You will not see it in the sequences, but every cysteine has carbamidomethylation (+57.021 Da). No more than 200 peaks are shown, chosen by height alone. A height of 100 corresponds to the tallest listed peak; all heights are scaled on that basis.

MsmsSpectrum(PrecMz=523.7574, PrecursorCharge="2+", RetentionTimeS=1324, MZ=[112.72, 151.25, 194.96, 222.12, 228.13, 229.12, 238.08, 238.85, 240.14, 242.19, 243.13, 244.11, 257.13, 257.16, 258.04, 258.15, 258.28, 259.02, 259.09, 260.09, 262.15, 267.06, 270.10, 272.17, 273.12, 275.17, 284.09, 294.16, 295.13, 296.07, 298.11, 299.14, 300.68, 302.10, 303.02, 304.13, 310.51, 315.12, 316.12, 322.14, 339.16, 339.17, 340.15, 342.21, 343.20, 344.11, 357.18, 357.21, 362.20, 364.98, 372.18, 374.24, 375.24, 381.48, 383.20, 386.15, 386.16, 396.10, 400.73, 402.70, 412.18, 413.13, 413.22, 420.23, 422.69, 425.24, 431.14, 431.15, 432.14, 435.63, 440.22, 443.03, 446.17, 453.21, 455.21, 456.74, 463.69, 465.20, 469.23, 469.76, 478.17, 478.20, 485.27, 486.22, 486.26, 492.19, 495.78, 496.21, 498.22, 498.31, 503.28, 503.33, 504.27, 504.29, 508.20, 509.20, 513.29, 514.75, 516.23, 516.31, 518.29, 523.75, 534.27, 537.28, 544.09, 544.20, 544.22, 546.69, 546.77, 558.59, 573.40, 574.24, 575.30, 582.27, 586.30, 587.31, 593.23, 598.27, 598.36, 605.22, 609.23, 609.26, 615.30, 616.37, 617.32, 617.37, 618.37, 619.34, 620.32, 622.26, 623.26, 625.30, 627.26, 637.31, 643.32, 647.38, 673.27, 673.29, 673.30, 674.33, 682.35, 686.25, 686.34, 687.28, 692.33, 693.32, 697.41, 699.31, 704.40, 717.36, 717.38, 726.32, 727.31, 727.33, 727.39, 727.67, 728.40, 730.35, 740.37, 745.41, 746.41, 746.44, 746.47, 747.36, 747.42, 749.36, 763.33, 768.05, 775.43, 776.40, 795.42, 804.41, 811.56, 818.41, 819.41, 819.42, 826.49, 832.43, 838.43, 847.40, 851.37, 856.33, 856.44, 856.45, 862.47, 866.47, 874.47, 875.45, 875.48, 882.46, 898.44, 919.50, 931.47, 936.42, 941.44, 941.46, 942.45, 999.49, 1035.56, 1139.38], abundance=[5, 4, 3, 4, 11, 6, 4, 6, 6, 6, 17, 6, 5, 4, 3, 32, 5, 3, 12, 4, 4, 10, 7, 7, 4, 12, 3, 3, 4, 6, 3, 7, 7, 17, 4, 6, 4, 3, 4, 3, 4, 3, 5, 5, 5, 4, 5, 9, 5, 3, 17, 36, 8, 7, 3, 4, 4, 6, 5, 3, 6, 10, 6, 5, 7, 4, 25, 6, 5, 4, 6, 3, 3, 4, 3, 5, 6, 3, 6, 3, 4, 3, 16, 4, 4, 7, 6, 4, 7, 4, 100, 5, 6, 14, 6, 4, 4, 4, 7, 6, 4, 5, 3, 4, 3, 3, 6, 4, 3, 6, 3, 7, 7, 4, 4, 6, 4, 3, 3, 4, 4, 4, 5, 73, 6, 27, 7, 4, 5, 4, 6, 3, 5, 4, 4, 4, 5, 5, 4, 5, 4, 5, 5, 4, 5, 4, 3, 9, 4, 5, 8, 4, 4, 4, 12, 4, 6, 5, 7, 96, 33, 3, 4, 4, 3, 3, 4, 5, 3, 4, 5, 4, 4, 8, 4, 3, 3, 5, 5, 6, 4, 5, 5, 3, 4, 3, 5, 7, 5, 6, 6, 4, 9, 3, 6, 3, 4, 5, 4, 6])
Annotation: 275.17 (y2 +QK), 374.24 (y3 +V), 503.28 (y4 +E), 616.37 (y5 +I), 745.41 (y6 +E), 874.47 (y7 +E), 931.47 (y8 +G), 302.10 (b3 +DGE), 431.14 (b4 +E), 544.22 (b5 +I), 673.27 (b6 +E), 258.15 (y2-NH3), 357.21 (y3-NH3), 485.27 (y4-H2O), 486.26 (y4-NH3), 598.36 (y5-H2O), 727.39 (y6-H2O), 856.44 (y7-H2O), 284.09 (b3-H2O), 413.13 (b4-H2O), 516.23 (a5), 514.75 (precursor-H2O^2), 243.13 (internal-EI), 259.09 (internal-EE), 298.11 (internal-GEE-H2O), 316.12 (internal-GEE), 339.17 (internal-EVQ-H2O), 357.18 (internal-EVQ), 375.24 (y3 13C), 432.14 (b4 13C), 504.29 (y4 13C), 728.40 (y6-H2O 13C), 746.41 (y6 13C)
Plausible peptides:
1. DGEEIEVQK (firm, 99%)
Modifications: none; Molecular formula: C43H71N11O19; Error: +7.1 ppm; Matched intensity: 42%; Backbone bonds with an ion: 7 of 8; Cleavage: one end was not made by the enzyme

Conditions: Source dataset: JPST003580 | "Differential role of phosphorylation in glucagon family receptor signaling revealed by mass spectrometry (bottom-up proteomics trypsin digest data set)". Taxonomy: Homo sapiens. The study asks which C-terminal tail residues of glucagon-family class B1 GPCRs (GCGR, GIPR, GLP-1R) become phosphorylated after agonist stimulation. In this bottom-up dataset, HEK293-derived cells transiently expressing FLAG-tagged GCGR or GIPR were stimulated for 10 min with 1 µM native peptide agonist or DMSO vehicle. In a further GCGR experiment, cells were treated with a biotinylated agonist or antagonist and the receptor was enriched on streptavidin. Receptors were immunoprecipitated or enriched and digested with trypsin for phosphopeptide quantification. Sample details: strain: FreeStyle 293-F; material: cells; treatment: glucagon (1-29); dose: 1 µM; time: 10 min. Proteolysis was carried out with trypsin.